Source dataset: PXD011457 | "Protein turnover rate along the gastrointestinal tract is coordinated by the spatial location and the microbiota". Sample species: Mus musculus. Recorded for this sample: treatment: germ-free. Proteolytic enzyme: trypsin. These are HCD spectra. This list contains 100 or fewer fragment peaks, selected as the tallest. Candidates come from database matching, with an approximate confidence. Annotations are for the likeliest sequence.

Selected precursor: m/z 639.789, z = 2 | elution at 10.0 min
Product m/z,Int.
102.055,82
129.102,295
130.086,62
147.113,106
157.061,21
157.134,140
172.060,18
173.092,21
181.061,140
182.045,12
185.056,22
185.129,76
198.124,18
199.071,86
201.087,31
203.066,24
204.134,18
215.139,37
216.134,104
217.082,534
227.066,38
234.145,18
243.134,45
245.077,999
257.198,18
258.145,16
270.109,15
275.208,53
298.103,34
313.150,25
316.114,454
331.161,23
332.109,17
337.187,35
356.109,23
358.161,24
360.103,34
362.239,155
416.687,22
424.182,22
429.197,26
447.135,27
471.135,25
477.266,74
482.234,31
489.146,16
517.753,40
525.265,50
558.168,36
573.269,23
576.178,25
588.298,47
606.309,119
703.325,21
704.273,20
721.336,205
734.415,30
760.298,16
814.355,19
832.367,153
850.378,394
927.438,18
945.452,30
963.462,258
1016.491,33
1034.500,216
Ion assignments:
147.113  y1
275.208  y2
362.239  y3
477.266  y4
606.309  y5
721.336  y6
850.378  y7
963.462  y8
482.234  y8++
1034.500  y9
517.753  y9++
245.077  b2
316.114  b3
429.197  b4
129.102  y1-H2O
130.086  y1-NH3
257.198  y2-H2O
588.298  y5-H2O
703.325  y6-H2O
832.367  y7-H2O
416.687  y7-H2O++
945.452  y8-H2O
1016.491  y9-H2O
573.269  y10-H2O++
227.066  b2-H2O
298.103  b3-H2O
217.082  a2
157.134  int AL-CO
173.092  int EA-CO
185.056  int DS-H2O
185.129  int AL
198.124  int SK-H2O
201.087  int EA
203.066  int DS
215.139  int LE-CO
216.134  int SK
243.134  int LE
313.150  int DSK-H2O
331.161  int DSK
332.109  int EDS
358.161  int LED
360.103  int DED
447.135  int DEDS
489.146  int EDED
102.055  Imm-E
Assignment: DEALEDEDSKK
Chance of being right: 99%
Runners-up: nothing close
Modifications: none; Theoretical neutral mass: 1277.5623 Da; Explained intensity: 89%; Bonds covered: 9 of 10; Protein: Eukaryotic translation initiation factor 2 subunit 2 (Eif2s2, Q99L45); Species: Mus musculus; Observed mass: 1277.563 Da; Residues the ladder does not order: D1-E2